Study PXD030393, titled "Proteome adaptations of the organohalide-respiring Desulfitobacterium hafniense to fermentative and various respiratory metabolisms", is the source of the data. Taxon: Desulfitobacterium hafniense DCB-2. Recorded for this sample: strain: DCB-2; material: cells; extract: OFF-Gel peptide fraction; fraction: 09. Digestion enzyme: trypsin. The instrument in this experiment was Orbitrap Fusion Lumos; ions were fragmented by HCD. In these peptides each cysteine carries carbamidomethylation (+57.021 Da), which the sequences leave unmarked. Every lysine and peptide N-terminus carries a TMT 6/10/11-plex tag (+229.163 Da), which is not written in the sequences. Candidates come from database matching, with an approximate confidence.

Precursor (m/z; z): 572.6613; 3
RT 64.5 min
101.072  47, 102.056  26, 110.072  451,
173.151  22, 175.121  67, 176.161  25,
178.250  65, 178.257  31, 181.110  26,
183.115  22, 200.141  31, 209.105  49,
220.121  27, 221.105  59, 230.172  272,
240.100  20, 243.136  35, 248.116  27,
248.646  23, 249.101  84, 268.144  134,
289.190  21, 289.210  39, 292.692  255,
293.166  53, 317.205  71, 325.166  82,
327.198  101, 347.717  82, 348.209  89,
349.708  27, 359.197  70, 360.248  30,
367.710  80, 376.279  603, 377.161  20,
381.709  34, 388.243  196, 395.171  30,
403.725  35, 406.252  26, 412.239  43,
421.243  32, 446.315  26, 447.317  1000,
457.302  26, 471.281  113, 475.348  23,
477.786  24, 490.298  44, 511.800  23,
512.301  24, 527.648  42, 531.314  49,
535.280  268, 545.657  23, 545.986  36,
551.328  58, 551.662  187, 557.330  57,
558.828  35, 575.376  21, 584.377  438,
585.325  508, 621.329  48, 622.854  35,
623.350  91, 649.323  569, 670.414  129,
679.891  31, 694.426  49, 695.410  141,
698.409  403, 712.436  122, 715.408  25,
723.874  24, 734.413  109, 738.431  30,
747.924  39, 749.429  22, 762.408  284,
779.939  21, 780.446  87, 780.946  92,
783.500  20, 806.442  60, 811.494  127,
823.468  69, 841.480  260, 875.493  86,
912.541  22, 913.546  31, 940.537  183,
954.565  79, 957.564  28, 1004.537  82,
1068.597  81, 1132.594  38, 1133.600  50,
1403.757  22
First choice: SAM(ox)NIIEQHAK - 99%
Molecular formula: C68[13C]8H128N18[15N]2O22S; Error: +10.4 ppm; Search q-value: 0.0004; Organism: Desulfitobacterium hafniense
Assignments:
m/z 376.279: y1 +K
m/z 447.317: y2 +A
m/z 584.377: y3 +H
m/z 292.692: y3^2
m/z 712.436: y4 +Q
m/z 841.480: y5 +E
m/z 421.243: y5^2
m/z 954.565: y6 +I
m/z 477.786: y6^2
m/z 317.205: b1 +S
m/z 388.243: b2 +A
m/z 535.280: b3 +M(ox)
m/z 649.323: b4 +N
m/z 762.408: b5 +I
m/z 875.493: b6 +I
m/z 1004.537: b7 +E
m/z 1132.594: b8 +Q
m/z 694.426: y4-H2O
m/z 695.410: y4-NH3
m/z 348.209: y4-NH3^2
m/z 823.468: y5-H2O
m/z 412.239: y5-H2O^2
m/z 471.281: b3-CH4SO
m/z 585.325: b4-CH4SO
m/z 698.409: b5-CH4SO
m/z 811.494: b6-CH4SO
m/z 940.537: b7-CH4SO
m/z 1068.597: b8-CH4SO
m/z 289.210: a1
m/z 360.248: a2
m/z 621.329: a4
m/z 734.413: a5
m/z 551.328: prec-CH4SO^3
m/z 181.110: internal HA-CO
m/z 209.105: internal HA
m/z 243.136: internal IE
m/z 377.161: internal EQH-H2O
m/z 395.171: internal EQH
m/z 101.072: Imm-Q
m/z 102.056: Imm-E
m/z 110.072: Imm-H
m/z 230.172: tag ion
m/z 1133.600: b8 isotope